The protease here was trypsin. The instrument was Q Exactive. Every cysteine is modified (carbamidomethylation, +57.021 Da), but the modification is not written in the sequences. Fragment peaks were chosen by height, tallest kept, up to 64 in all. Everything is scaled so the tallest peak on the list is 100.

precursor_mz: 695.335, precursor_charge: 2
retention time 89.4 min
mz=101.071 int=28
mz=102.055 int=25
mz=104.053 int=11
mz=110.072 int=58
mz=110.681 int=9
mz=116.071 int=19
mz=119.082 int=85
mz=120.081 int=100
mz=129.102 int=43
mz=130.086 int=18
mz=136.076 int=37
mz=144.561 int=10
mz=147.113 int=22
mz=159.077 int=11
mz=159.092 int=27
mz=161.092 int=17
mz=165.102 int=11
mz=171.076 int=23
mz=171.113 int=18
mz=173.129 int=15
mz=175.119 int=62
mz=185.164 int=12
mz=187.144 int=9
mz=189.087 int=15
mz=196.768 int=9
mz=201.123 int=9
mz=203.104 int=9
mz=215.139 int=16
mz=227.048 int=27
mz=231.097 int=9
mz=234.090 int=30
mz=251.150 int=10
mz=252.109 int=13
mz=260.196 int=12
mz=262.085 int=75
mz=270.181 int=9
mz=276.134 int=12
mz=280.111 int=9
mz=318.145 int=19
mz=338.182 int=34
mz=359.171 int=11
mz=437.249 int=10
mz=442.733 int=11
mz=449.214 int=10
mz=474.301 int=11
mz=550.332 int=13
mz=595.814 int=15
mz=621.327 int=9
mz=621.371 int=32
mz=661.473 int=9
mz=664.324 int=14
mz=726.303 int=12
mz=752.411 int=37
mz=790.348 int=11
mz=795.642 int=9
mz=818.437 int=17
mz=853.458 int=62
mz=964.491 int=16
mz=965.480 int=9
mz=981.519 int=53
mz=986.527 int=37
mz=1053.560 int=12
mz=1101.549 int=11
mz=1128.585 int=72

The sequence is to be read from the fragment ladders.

At charge 2+, a precursor m/z of 695.335 gives a neutral mass of 1388.655 Da.

In the y series, reading runs from the C-terminus and begins at water plus a proton (19.018):
y1 175.119: +156.101 = R
y2 338.182: +163.063 = Y
y3 437.249: +99.067 = V
y4 550.332: +113.083 = L/I
y5 621.371: +71.039 = A
y6 752.411: +131.040 = M
y7 853.458: +101.047 = T
y8 981.519: +128.061 = Q
y9 1128.585: +147.066 = F
From the last y ion to the whole peptide (MH+): 261.08 = a mass that would fit C(+57.02) + T, or M(+15.99) + N

So far the sequence reads (261.08 Da)FQTMALVYR, with masses in place of the unread parts. L stands for leucine or isoleucine, which have the same mass.

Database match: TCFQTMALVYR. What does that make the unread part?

TC[Carbamidomethyl] weighs 261.078, for the gap of 261.08.
The peptide's calculated mass is 1388.658 Da.

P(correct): 99%
Interpreted peaks: imm Q = 101.071, imm M = 104.053, imm F = 120.081, imm Y = 136.076, y1 = 175.119, a2 = 234.090, b2 = 262.085, int FQ = 276.134, y2 = 338.182, y3 = 437.249, y4 = 550.332, y5 = 621.371, y6 = 752.411, y7 = 853.458, y8-NH3 = 964.491, y8 = 981.519, y9 = 1128.585